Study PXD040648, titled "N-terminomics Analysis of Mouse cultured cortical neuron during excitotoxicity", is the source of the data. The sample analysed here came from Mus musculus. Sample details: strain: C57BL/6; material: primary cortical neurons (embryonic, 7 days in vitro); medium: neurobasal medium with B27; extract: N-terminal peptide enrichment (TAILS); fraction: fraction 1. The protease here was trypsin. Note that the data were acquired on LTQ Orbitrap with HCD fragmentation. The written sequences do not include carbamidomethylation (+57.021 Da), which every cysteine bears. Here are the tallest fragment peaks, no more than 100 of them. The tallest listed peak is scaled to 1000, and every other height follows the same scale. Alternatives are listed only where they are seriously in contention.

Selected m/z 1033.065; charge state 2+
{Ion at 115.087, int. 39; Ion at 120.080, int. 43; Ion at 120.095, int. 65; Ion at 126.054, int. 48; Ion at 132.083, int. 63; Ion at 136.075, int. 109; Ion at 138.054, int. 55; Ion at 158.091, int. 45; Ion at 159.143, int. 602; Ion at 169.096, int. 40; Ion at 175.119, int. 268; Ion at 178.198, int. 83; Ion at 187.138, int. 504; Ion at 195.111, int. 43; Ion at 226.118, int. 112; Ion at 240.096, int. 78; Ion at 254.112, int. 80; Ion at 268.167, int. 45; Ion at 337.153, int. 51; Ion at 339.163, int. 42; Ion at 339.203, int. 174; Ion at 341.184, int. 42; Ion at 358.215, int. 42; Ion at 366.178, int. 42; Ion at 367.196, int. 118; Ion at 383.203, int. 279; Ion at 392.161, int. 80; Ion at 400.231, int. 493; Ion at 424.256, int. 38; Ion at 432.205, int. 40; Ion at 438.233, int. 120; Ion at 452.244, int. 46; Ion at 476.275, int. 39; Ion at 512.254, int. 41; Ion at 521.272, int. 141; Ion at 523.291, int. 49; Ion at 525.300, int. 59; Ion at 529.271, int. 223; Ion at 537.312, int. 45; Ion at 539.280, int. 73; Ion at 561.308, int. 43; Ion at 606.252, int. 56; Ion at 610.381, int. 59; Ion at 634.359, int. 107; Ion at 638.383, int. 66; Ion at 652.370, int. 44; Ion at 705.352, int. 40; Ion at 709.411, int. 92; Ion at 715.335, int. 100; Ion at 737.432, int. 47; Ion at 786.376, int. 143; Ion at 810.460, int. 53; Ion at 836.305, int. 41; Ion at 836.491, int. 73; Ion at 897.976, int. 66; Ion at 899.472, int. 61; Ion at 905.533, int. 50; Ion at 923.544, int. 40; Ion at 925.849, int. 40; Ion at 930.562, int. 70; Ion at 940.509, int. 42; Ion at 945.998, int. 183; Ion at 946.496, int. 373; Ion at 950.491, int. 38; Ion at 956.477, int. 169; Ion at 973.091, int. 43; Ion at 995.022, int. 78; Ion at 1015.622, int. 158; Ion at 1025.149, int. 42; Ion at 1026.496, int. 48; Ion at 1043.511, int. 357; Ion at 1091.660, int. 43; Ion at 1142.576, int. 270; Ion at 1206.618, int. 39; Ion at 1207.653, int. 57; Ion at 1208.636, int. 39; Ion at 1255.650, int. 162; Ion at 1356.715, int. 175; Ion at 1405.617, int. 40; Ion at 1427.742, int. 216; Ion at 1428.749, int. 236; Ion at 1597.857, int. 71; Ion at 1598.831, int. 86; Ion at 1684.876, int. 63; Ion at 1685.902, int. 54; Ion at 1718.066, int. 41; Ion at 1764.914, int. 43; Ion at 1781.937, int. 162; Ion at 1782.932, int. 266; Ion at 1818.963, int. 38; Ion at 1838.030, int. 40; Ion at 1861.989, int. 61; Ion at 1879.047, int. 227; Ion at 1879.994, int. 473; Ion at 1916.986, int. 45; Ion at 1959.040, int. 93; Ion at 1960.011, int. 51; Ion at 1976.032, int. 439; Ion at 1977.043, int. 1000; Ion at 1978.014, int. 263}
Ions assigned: 175.12: y(1) | 400.23: y(3) | 529.27: y(4) | 715.34: y(6) | 786.38: y(7) | 899.47: y(8) | 956.48: y(9) | 1043.51: y(10) | 1142.58: y(11) | 1255.65: y(12) | 1356.72: y(13) | 1427.74: y(14) | 1597.86: y(16) | 1684.88: y(17) | 1781.94: y(18) | 1976.03: y(20) | 187.14: b(2) | 525.30: b(6) | 638.38: b(7) | 709.41: b(8) | 810.46: b(9) | 923.54: b(10) | 158.09: y(1)-NH3 | 383.20: y(3)-NH3 | 512.25: y(4)-NH3 | 1026.50: y(10)-NH3 | 1764.91: y(18)-NH3 | 1861.99: y(19)-NH3 | 1959.04: y(20)-NH3 | 905.53: b(10)-H2O | 1091.66: b(12)-H2O | 159.14: a(2) | 610.38: a(7) | 195.11: int. PP | 226.12: int. PQ | 339.16: int. PPSG | 1428.75: y(14)+i | 1782.93: y(18)+i | 1977.04: y(20)+i
Call: (+32.06)-GPPPSGIATLVSGIAGEEPQR (confidence 90%)
PTMs: a deuterated dimethyl label on the N-terminus
Calculated mass: 2064.1153 Da
Explained intensity: 59%
Protein match: Dynactin subunit 1 (Dctn1, O08788)
Location: 1050-1070
Neutral mass: 2064.115 Da
Residues whose order the peaks leave open: G16-E17, P19-Q20